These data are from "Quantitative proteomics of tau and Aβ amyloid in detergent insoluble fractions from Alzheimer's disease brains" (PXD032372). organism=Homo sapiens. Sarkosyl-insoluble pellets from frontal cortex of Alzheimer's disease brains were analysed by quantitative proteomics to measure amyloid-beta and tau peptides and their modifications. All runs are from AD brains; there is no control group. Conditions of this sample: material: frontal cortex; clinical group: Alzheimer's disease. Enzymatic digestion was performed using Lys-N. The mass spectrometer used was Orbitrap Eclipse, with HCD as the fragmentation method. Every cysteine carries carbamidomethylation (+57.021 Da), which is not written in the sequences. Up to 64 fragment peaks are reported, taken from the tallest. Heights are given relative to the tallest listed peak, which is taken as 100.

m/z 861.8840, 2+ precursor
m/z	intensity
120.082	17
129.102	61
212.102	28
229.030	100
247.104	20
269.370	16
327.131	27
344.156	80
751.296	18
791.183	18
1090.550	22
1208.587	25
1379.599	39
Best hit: KLCM[Oxidation]GSGLNLCEPNN
Match confidence: 60%
Ion assignments: PN internal 212.102; y2 247.104; y3-17 327.131; y3 344.156; b10 1090.550; b12 1379.599